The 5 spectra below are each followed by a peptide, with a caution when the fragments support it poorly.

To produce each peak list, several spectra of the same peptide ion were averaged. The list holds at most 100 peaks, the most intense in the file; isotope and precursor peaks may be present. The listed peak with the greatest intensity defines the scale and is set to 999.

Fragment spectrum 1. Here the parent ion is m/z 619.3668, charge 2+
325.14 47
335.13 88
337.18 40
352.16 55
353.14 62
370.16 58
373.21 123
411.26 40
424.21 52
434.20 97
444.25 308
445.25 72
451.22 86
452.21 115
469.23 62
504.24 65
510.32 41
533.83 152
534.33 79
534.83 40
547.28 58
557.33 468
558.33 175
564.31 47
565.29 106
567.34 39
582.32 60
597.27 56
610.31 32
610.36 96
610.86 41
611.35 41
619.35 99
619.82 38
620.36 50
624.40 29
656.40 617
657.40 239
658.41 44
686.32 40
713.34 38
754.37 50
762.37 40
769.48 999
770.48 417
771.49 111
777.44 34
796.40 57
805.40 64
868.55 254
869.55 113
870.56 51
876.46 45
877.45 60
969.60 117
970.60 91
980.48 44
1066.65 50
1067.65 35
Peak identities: y3 373.21, y4 444.25, y5 557.33, y6 656.40, y7 769.48, y8 868.55, y9 969.60, y10 1066.65, y10^2+ 533.83, b4 370.16, b5 469.23, b6 582.32, b4-H2O 352.16, b4-NH3 353.14, b5-H2O 451.22, b5-NH3 452.21, b6-H2O 564.31, b6-NH3 565.29, b8-NH3 777.44, precursor-H2O^2+ 610.36, precursor^2+ 619.35, int(PTVL) 411.26, int(PTVLV) 510.32, y4 isotope 445.25, y10^2+ isotope 534.33, y10^2+ 2nd isotope 534.83, y5 isotope 558.33, precursor-H2O^2+ isotope 610.86, precursor-H2O^2+ 2nd isotope 611.35, y6 isotope 657.40, y6 2nd isotope 658.41, y7 isotope 770.48, y7 2nd isotope 771.49, y8 isotope 869.55, y8 2nd isotope 870.56, y9 isotope 970.60, y10 isotope 1067.65
Best candidate: NGPTVLVLAPTR
Confidence: confident, 99%
Not ruled out: none found
PTMs: none
Residues the ladder does not order: N1-G2, P10-R12

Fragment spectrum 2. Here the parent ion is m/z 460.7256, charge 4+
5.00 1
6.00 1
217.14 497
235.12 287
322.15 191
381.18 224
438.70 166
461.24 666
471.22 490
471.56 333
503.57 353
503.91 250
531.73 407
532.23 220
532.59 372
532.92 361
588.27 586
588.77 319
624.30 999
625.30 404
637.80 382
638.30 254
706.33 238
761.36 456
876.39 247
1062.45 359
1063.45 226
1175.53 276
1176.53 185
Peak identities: y5 624.30, y6 761.36, y6^2+ 381.18, y7 876.39, y7^2+ 438.70, y9 1062.45, y9^2+ 531.73, y10 1175.53, y10^2+ 588.27, y11^2+ 637.80, y12^2+ 706.33, y12^3+ 471.22, y13^3+ 503.57, y14^3+ 532.59, a2 217.14, int(PH) 235.12, int(SPH) 322.15, y12^3+ isotope 471.56, y13^3+ isotope 503.91, y9^2+ isotope 532.23, y14^3+ isotope 532.92, y10^2+ isotope 588.77, y5 isotope 625.30, y11^2+ isotope 638.30, y9 isotope 1063.45, y10 isotope 1176.53
Best candidate: MLSPHVLGEDHYNTAR
Confidence: confident, 99%
Not ruled out: none found
PTMs: none
Residues the ladder does not order: M1-L2, G8-E9, Y12-R16

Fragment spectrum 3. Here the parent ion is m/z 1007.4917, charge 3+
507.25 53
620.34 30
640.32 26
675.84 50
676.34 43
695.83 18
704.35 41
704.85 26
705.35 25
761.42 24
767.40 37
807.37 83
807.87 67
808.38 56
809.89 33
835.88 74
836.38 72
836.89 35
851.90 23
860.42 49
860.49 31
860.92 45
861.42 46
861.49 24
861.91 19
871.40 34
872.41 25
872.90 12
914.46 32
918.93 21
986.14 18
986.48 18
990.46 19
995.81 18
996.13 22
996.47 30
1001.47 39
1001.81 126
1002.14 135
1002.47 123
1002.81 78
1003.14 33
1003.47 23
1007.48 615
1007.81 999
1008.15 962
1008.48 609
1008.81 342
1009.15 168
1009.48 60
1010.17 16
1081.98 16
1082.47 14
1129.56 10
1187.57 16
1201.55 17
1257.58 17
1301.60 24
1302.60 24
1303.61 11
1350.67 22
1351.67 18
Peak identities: y4 507.25, y5 620.34, y6 767.40, y7 914.46, y9 1129.56, y11 1301.60, y14^2+ 807.37, y15^2+ 835.88, y16^2+ 871.40, b8 761.42, b9 860.49, b13^2+ 640.32, b14 1350.67, b14^2+ 675.84, b15^2+ 704.35, b17^2+ 809.89, b18^2+ 860.42, b25^2+ 1257.58, b15-NH3^2+ 695.83, b18-NH3^2+ 851.90, precursor-CH4SO^3+ 986.14, precursor-H2O^3+ 1001.47, precursor-NH3^3+ 1001.81, precursor^3+ 1007.48, b14^2+ isotope 676.34, b15^2+ isotope 704.85, b15^2+ 2nd isotope 705.35, y14^2+ isotope 807.87, y14^2+ 2nd isotope 808.38, y15^2+ isotope 836.38, y15^2+ 2nd isotope 836.89, b18^2+ isotope 860.92, b18^2+ 2nd isotope 861.42, b9 isotope 861.49, b18^2+ 3rd isotope 861.91, precursor-CH4SO^3+ isotope 986.48, precursor-NH3^3+ isotope 1002.14, precursor-NH3^3+ 2nd isotope 1002.47, precursor-NH3^3+ 3rd isotope 1002.81, precursor^3+ isotope 1007.81, precursor^3+ 2nd isotope 1008.15, precursor^3+ 3rd isotope 1008.48, y11 isotope 1302.60, y11 2nd isotope 1303.61, b14 isotope 1351.67
Best candidate: LVHTGPGVVSM(+15.99)ANAGPNTN(+0.98)GSQFFIC(+57.02)TVK
Confidence: leaning, 80%
Not ruled out: LVHTGPGVVSM(+15.99)ANAGPNTNGSQ(+0.98)FFIC(+57.02)TVK, doubtful, 10%
The doubt is over which residue is modified.

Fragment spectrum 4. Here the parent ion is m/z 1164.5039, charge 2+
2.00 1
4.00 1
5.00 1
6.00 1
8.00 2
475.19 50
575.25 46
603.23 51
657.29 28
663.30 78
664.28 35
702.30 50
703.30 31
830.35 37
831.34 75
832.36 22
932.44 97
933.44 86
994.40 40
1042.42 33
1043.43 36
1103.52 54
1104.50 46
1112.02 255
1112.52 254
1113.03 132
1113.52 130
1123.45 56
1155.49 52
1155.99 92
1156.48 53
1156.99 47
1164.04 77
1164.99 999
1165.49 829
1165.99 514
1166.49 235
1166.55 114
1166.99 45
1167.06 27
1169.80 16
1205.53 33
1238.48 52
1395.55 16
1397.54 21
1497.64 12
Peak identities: y6 663.30, y9 932.44, y12 1205.53, y14 1497.64, y20^2+ 1042.42, b4 475.19, b6 603.23, b7 702.30, b8 831.34, b9 994.40, b10 1123.45, b11 1238.48, precursor-H2O^2+ 1155.49, precursor-NH3^2+ 1155.99, b7 isotope 703.30, b8 isotope 832.36, y9 isotope 933.44, precursor-NH3^2+ isotope 1156.48, precursor-NH3^2+ 2nd isotope 1156.99
Best candidate: MLN(+0.98)DGAVEYEDGTPATEAQMGK
Confidence: fairly confident, 90%
Not ruled out: none found
PTMs: deamidation on N3
Residues the ladder does not order: M1-L2, N3-D4, G5-A6, G12-T13, P14-T16, E17-K22

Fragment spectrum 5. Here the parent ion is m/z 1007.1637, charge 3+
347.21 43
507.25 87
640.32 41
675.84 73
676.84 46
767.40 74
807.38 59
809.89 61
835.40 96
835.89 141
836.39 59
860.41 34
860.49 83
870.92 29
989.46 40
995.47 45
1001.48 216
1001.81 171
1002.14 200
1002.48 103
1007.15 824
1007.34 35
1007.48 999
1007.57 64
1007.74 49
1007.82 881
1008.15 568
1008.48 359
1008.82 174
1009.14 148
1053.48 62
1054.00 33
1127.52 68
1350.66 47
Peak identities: y3 347.21, y4 507.25, y6 767.40, y15^2+ 835.40, y16^2+ 870.92, b9 860.49, b13^2+ 640.32, b14 1350.66, b14^2+ 675.84, b17^2+ 809.89, b18^2+ 860.41, b21^2+ 989.46, b22^2+ 1053.48, precursor-NH3^3+ 1001.48, precursor^3+ 1007.15, y15^2+ isotope 835.89, y15^2+ 2nd isotope 836.39, precursor-NH3^3+ isotope 1001.81, precursor-NH3^3+ 2nd isotope 1002.14, precursor-NH3^3+ 3rd isotope 1002.48, precursor^3+ isotope 1007.48, precursor^3+ 2nd isotope 1007.82, precursor^3+ 3rd isotope 1008.15
Best candidate: LVHTGPGVVSM(+15.99)ANAGPNTNGSQFFIC(+57.02)TVK
Confidence: fairly confident, 90%
Not ruled out: none found
PTMs: oxidation on M11 and carbamidomethylation on C26
Residues the ladder does not order: L1-V9, S10-N13, G15-N17, N19-S21, F24-I25, T27-K29

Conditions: Sample: Zea mays. The experiment used CID for fragmentation.